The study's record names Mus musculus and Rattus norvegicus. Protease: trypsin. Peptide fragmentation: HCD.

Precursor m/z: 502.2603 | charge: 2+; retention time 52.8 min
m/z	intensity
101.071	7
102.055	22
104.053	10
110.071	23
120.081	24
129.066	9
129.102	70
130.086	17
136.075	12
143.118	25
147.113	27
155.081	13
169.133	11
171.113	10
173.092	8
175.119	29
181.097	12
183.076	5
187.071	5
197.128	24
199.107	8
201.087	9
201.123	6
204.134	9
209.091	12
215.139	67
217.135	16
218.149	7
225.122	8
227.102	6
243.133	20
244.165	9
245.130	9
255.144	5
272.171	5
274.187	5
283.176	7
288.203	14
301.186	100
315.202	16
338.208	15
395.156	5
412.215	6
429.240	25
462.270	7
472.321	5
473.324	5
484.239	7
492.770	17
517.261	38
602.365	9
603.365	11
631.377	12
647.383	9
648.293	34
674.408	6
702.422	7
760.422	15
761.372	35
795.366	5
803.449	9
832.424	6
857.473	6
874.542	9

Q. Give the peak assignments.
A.
301.186: y3
129.102: y1-18
215.139: a2
517.261: y5
147.113: y1
102.055: a1
243.133: b2
130.086: y1-17
217.135: internal LM-28
338.208: b3-18
155.081: internal PG
209.091: internal EP-18
104.053: imm(M)
245.130: internal LM
204.134: y2
199.107: internal EP-28
225.122: b2-18
283.176: y3-18
227.102: internal EP
412.215: y4-18

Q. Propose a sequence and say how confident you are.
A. EILMSEPGK (high, 99%)

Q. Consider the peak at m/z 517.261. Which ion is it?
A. Ion y5 is the peak at m/z 517.261: the last 5 residues (SEPGK), charge 1+.

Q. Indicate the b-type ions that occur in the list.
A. b2.